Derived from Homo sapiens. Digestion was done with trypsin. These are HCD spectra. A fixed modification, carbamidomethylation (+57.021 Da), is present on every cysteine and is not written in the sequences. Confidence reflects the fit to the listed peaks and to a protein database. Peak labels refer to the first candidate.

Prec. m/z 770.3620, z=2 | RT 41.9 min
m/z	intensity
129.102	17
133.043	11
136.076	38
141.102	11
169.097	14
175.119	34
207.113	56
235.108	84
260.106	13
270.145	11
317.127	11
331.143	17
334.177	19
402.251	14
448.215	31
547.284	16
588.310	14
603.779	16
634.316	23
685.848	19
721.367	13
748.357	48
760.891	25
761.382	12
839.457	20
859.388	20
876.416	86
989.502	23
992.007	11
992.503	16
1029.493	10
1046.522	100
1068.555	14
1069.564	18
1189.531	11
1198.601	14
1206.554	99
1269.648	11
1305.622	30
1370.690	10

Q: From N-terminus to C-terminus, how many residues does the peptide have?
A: Residues: 14.

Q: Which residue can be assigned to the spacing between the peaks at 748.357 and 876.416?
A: The difference is 128.059, which corresponds to glutamine (Q), residue mass 128.059.

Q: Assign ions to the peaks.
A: y_1 (175.119); y_4 (448.215); y_5 (547.284); y_6 (634.316); y_7 (748.357); y_8 (876.416); y_9 (989.502); y_10 (1046.522); y_11 (1206.554); y_11²⁺ (603.779); y_12 (1305.622); b_2 (235.108); b_3 (334.177); y_8-NH3 (859.388); y_10-NH3 (1029.493); y_11-NH3 (1189.531); a_2 (207.113); int VC (260.106); int VCG (317.127); int CGI (331.143); immonium C(cam) (133.043); immonium Y (136.076)

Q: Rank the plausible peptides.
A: AYVCGIQNSVSAN[Deamidated]R, probability 99%

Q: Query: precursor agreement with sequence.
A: The computed m/z is 770.3646; the error is therefore -3.4 ppm.

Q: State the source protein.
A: Cell adhesion molecule CEACAM5 (CEACAM5, P06731), residues 568 to 581.

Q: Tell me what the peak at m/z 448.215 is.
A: The ion y_4 gives the peak at m/z 448.215; it corresponds to the last 4 residues (SANR), charge 1+.